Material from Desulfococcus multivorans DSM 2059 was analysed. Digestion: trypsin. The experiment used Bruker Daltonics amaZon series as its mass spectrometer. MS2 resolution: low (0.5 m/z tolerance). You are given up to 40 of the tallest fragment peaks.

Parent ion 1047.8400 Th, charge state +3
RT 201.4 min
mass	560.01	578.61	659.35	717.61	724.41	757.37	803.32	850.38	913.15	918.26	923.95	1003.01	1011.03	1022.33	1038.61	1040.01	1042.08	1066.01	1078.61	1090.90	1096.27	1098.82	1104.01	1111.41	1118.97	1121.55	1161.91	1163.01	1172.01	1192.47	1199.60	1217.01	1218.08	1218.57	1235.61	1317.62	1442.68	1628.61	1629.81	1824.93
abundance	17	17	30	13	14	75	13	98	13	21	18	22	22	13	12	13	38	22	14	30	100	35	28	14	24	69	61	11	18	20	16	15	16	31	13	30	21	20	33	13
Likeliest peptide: GVC[Carbamidomethyl]ENFLMADGTFWPVPVTLDTNDESVK
Confidence: fairly high, 90%
Runners-up: none
Mods: carbamidomethylation on C3
Mass error: +16.2 ppm
Intensity explained: 62%
Backbone bonds with an ion: 10 of 27
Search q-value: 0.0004
Observed mass: 3140.498 Da
Stretches of unproven order: G1-F6, G11-T12, P15-V16, P17-V18, T19-K28
Labelled peaks:
1121.55,y10
1317.62,y12
659.35,y12++
757.37,y14++
850.38,y15++
923.95,y16++
1003.01,y18++
1096.27,y20++
1161.91,y21++
1218.57,y22++
1022.33,b9
1442.68,b13
1628.61,b14
913.15,b16++
1011.03,b18++
803.32,b7-NH3
1217.01,b22-H2O++
1042.08,prec-H2O+++